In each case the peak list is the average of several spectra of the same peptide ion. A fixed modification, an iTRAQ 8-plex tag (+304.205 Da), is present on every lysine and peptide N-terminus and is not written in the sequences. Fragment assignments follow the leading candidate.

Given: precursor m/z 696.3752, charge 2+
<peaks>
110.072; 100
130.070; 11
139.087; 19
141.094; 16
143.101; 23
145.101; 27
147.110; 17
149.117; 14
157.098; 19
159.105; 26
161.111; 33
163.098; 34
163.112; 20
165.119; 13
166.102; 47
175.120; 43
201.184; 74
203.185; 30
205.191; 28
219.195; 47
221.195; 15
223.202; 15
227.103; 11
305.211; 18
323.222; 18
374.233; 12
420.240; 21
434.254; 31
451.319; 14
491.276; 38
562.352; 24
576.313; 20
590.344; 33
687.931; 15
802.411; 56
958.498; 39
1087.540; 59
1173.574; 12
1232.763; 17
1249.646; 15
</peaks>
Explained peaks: 175.120 = y1; 305.211 = cleaved tag; 434.254 = b1; 491.276 = b2; 562.352 = a3; 576.313 = y5; 590.344 = b3; 802.411 = y7; 958.498 = y9
First choice: EGVPESNISR [99%]
Mods: only the fixed ones
Molecular formula: C51[13C]7H98N17[15N]O21
Monoisotopic mass: 1390.7359 Da
Explained intensity: 27%
Protein: Periplasmic oligopeptide-binding protein OppA (oppA, P23843)
Species: Escherichia coli

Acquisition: The sample was prepared from Escherichia coli. Fragmentation used: HCD.